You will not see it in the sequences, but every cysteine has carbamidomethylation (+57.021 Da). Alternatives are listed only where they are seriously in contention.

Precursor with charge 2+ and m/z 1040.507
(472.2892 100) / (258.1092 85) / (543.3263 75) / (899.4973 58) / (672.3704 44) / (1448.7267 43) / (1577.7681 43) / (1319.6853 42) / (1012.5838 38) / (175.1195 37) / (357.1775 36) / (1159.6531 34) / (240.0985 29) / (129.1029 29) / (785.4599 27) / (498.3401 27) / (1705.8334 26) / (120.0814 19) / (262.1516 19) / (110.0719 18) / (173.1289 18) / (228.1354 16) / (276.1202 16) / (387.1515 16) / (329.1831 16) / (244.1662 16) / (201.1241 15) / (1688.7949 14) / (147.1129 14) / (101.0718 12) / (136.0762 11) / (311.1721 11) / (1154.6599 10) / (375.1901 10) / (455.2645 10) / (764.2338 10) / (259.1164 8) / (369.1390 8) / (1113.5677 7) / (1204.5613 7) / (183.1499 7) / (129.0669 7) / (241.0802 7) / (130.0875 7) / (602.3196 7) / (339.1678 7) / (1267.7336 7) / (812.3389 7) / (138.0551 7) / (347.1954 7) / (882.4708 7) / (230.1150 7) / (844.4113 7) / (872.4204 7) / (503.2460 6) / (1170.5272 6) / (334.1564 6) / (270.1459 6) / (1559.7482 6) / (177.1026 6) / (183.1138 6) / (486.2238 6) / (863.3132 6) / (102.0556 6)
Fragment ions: y1 = 175.1195 | y2 = 262.1516 | y4 = 472.2892 | y5 = 543.3263 | y6 = 672.3704 | y7 = 785.4599 | y8 = 899.4973 | y9 = 1012.5838 | y10 = 1159.6531 | y11 = 1319.6853 | y12 = 1448.7267 | y13 = 1577.7681 | y14 = 1705.8334 | b3 = 276.1202 | b4 = 375.1901 | b5 = 503.2460 | y4-NH3 = 455.2645 | y8-NH3 = 882.4708 | y13-H2O = 1559.7482 | y14-NH3 = 1688.7949 | y14-H2O++ = 844.4113 | b3-H2O = 258.1092 | b4-H2O = 357.1775 | b5-NH3 = 486.2238 | a4 = 347.1954 | int(TV-CO) = 173.1289 | int(TV-H2O) = 183.1138 | int(TV) = 201.1241 | int(VQ) = 228.1354 | int(TVQ-H2O) = 311.1721 | int(TVQ) = 329.1831 | int(QEE-H2O) = 369.1390 | int(QEE) = 387.1515 | imm Q = 101.0718 | imm E = 102.0556 | imm F = 120.0814
Best match: SSTVQEECFLNLEAPISR
Estimated confidence: near certain
Other contenders: none close
Molecular formula: C88H142N24O32S | Share of listed intensity explained: 76% | Organism: Homo sapiens | Precursor neutral mass: 2078.999 Da | Residues the ladder does not order: S1-T3, P15-I16

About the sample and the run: The material is from Homo sapiens. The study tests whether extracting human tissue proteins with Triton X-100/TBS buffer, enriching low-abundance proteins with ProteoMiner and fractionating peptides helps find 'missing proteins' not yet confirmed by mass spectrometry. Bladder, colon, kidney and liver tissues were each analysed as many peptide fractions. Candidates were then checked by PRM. Sample conditions: material: liver tissue; method: LC-MS/MS, Q Exactive HF. Fragmented using HCD.